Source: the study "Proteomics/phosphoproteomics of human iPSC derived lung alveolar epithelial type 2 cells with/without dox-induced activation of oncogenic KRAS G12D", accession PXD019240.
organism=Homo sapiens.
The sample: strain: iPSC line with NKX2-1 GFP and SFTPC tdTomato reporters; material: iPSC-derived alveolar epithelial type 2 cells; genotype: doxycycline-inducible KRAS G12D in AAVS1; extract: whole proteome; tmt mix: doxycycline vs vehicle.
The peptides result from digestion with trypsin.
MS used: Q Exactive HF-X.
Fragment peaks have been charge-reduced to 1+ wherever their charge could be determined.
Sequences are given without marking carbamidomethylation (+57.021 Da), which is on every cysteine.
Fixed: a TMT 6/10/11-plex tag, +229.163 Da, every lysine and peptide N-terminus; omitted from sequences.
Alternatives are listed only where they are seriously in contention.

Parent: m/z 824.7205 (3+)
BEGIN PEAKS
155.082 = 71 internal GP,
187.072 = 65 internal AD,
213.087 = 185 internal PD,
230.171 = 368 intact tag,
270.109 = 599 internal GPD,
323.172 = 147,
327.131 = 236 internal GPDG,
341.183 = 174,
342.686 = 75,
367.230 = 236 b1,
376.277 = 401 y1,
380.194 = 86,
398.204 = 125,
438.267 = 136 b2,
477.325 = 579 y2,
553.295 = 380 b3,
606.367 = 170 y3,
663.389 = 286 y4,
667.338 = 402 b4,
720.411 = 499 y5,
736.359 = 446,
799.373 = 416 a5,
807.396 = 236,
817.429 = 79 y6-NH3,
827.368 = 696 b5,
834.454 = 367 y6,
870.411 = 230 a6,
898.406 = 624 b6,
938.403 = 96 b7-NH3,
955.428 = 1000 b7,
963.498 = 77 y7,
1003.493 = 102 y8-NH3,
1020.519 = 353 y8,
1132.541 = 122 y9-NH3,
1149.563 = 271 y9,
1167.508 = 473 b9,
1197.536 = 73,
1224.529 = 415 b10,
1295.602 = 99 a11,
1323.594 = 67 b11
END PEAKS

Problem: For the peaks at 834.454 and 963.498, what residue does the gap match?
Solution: A residue mass of 129.043, that of glutamate (E), matches the observed gap of 129.044.

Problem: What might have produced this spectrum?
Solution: HADNCAGPDGVEGENGGETK, 99%

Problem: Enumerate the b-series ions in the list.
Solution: b1, b2, b3, b4, b5, b6, b7, b9, b10 and b11.

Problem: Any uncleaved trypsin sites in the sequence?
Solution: Count: 0.

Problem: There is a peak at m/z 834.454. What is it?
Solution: The ion y6 gives the peak at m/z 834.454; it corresponds to the last 6 residues (NGGETK), charge 1+.

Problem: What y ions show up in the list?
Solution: y1, y2, y3, y4, y5, y6, y7, y8 and y9.